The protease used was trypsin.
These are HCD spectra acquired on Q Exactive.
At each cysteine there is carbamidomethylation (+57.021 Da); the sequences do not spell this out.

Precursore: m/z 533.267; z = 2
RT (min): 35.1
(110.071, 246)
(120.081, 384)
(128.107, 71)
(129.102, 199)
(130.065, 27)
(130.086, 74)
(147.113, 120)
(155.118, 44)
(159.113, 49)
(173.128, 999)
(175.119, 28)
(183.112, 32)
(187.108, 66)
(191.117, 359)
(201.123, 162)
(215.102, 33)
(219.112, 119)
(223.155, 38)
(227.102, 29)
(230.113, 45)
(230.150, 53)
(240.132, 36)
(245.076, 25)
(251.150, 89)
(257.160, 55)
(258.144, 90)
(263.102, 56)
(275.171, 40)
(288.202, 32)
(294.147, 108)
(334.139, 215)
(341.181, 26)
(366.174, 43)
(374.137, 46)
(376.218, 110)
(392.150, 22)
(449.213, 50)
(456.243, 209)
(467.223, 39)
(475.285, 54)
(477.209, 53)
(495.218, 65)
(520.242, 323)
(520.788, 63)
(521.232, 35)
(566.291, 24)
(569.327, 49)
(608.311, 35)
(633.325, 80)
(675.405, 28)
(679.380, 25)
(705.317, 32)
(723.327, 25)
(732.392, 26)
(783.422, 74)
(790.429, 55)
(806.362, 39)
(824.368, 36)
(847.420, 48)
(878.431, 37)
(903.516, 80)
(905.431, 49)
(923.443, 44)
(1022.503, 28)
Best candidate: AFDVLPEM(ox)K
Assignment confidence: 99%
Modified residues: oxidation on M8
Formula: C48H76N10O15S
Monoisotopic mass: 1064.5212 Da
Explained intensity: 42%
Cleavages seen: 6 of 8
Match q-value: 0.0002
Observed mass: 1064.519 Da
Residues whose order the peaks leave open: A1-F2, P6-E7
Explained peaks:
(110.071, 246) (none)
(120.081, 384) (imm. F)
(128.107, 71) (none)
(129.102, 199) (y1-18)
(130.065, 27) (none)
(130.086, 74) (y1-17)
(147.113, 120) (y1)
(155.118, 44) (none)
(159.113, 49) (none)
(173.128, 999) (none)
(175.119, 28) (none)
(183.112, 32) (none)
(187.108, 66) (none)
(191.117, 359) (a2)
(201.123, 162) (none)
(215.102, 33) (none)
(219.112, 119) (b2)
(223.155, 38) (none)
(227.102, 29) (none)
(230.113, 45) (none)
(230.150, 53) (y2-64)
(240.132, 36) (none)
(245.076, 25) (none)
(251.150, 89) (none)
(257.160, 55) (none)
(258.144, 90) (none)
(263.102, 56) (none)
(275.171, 40) (none)
(288.202, 32) (none)
(294.147, 108) (y2)
(334.139, 215) (b3)
(341.181, 26) (none)
(366.174, 43) (none)
(374.137, 46) (internal-PEM(ox))
(376.218, 110) (none)
(392.150, 22) (none)
(449.213, 50) (none)
(456.243, 209) (y4-64)
(467.223, 39) (none)
(475.285, 54) (none)
(477.209, 53) (none)
(495.218, 65) (none)
(520.242, 323) (y4)
(520.788, 63) (none)
(521.232, 35) (none)
(566.291, 24) (none)
(569.327, 49) (y5-64)
(608.311, 35) (none)
(633.325, 80) (y5)
(675.405, 28) (none)
(679.380, 25) (none)
(705.317, 32) (none)
(723.327, 25) (none)
(732.392, 26) (y6)
(783.422, 74) (y7-64)
(790.429, 55) (none)
(806.362, 39) (none)
(824.368, 36) (none)
(847.420, 48) (y7)
(878.431, 37) (none)
(903.516, 80) (none)
(905.431, 49) (none)
(923.443, 44) (none)
(1022.503, 28) (none)